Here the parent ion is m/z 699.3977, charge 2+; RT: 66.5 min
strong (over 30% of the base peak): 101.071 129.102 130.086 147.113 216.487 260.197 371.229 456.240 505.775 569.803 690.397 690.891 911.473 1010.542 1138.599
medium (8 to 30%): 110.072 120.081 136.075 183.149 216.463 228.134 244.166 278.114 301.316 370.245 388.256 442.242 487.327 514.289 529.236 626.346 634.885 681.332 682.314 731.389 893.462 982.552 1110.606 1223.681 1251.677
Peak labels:
| m/z | ion |
|---|---|
| 101.071 | Imm-Q |
| 110.072 | Imm-H |
| 120.081 | Imm-F |
| 129.102 | y1-H2O |
| 130.086 | y1-NH3 |
| 147.113 | y1 |
| 228.134 | internal-VQ |
| 260.197 | y2 |
| 370.245 | y3-H2O |
| 371.229 | y3-NH3 |
| 388.256 | y3 |
| 456.240 | b7++ |
| 487.327 | y4 |
| 505.775 | b8++ |
| 569.803 | b9++ |
| 626.346 | b10++ |
| 690.397 | precursor-H2O++ |
| 690.891 | precursor-NH3++ |
| 893.462 | b7-H2O |
| 911.473 | b7 |
| 982.552 | a8 |
| 1010.542 | b8 |
| 1110.606 | a9 |
| 1138.599 | b9 |
| 1251.677 | b10 |
Candidate sequences:
1. EHLRDFLVQIK, probability 0.99
PTMs: none; Elemental formula: C64H104N18O17; Calculated mass: 1396.7827 Da; Precursor mass error: -1.3 ppm; Backbone bonds with an ion: 4 of 10; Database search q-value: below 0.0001

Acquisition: The sample analysed here came from Mus musculus. The sample: strain: C57BL/10J; extract: SDS lysate, MED FASP LysC and trypsin digest. The proteins had been digested by trypsin. Tandem mass spectra were obtained on Q Exactive HF by means of HCD fragmentation.